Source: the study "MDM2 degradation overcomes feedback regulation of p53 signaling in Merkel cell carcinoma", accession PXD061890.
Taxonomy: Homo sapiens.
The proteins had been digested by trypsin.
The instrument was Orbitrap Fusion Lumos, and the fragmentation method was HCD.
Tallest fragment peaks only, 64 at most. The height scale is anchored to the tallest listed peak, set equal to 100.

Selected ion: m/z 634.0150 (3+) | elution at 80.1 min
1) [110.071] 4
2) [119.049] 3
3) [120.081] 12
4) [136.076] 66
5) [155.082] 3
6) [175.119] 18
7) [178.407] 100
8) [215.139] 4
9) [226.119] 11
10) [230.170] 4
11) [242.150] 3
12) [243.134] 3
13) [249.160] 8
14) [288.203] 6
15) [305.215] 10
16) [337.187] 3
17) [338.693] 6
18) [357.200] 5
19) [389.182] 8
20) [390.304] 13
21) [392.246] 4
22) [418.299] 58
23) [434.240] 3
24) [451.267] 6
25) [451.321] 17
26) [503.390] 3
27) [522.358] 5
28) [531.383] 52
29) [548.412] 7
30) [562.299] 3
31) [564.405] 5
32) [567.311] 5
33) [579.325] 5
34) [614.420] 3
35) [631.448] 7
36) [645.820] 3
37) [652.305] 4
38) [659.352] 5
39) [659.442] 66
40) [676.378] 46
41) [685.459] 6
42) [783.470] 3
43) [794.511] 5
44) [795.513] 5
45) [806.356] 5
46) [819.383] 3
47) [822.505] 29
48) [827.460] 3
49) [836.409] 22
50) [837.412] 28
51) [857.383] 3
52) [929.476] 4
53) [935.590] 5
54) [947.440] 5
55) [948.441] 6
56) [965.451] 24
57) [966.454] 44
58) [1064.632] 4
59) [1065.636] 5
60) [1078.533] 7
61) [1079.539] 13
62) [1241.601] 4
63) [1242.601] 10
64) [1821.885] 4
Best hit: [TMTpro]-ILQYLEC[Carbamidomethyl]PQYLR
Probability: 99%
Formula: C81[13C]7H139N19[15N]2O23S | Precursor mass error: -0.9 ppm | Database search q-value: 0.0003 | Protein match: 28S rRNA (uridine-N(3))-methyltransferase (SPOUT1, Q5T280) | Residues: 145-156 | Residues the ladder does not order: none
Fragment ions:
136.076 → imm(Y)
175.119 → y1
215.139 → LE-CO internal
226.119 → PQ internal
242.150 → LQ internal
243.134 → LE internal
288.203 → y2
305.215 → cleaved tag
338.693 → y5 2+
389.182 → PQY internal
390.304 → a1
418.299 → b1
434.240 → y3-NH3
451.267 → y3
503.390 → a2
531.383 → b2
562.299 → y4-NH3
579.325 → y4
631.448 → a3
659.352 → y5-NH3
659.442 → b3
676.378 → y5
794.511 → a4
819.383 → y6-NH3
822.505 → b4
836.409 → y6
935.590 → b5
947.440 → y7-H2O
965.451 → y7
1064.632 → b6
1065.636 → b6 M+1
1078.533 → y8
1241.601 → y9